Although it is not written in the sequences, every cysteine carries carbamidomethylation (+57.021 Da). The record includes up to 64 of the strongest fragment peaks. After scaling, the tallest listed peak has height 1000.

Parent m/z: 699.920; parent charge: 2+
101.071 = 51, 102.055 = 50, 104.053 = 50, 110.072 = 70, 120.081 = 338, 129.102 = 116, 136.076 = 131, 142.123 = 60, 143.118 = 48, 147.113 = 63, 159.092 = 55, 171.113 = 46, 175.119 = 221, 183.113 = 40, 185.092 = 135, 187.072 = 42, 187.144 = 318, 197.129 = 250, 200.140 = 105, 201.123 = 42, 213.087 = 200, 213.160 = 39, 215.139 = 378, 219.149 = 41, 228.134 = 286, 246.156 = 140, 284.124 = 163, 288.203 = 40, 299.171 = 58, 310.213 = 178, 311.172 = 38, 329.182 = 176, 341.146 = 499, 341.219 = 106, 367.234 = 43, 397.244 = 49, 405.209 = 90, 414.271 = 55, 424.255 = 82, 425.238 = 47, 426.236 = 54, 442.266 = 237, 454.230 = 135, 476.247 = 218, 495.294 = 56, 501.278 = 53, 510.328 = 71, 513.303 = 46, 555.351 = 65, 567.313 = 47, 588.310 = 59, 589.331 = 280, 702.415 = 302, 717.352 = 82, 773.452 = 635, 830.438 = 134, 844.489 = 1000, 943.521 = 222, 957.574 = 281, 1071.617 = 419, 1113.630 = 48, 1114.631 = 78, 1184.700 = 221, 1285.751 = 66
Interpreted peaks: 175.119 (y1+), 405.209 (y3+), 476.247 (y4+), 589.331 (y5+), 702.415 (y6+), 773.452 (y7+), 844.489 (y8+), 957.574 (y9+), 1071.617 (y10+), 1184.700 (y11+), 1285.751 (y12+), 215.139 (b2+), 442.266 (b4+), 555.351 (b5+), 197.129 (b2-H2O+), 310.213 (b3-H2O+), 424.255 (b4-H2O+), 425.238 (b4-NH3+), 187.144 (a2+), 414.271 (a4+), 200.140 (int LN-CO), 228.134 (int LN), 299.171 (int NLA), 311.172 (int TLN-H2O), 329.182 (int TLN), 341.219 (int LNL), 102.055 (immonium E)
Sequence: ITLNLAALLATER
Est. probability: 0.99
Mods: none; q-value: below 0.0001; Protein: 6-phosphogluconolactonase (pgl, Q0JY27); Measured neutral mass: 1397.825 Da; Order not fixed by the main ion series: T11-E12

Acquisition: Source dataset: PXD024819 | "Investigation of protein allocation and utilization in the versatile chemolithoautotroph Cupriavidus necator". Biological source: Cupriavidus necator H16. Sample conditions: strain: H16 (DSM 428); genome: GCA_000009285.2; material: whole cells; setting: chemostat steady state; medium: minimal medium, ammonium limitation (fructose carbon source); dilution rate: 0.20 per hour. Enzyme used for proteolysis: trypsin. Tandem mass spectra were obtained on Q Exactive HF by means of HCD fragmentation.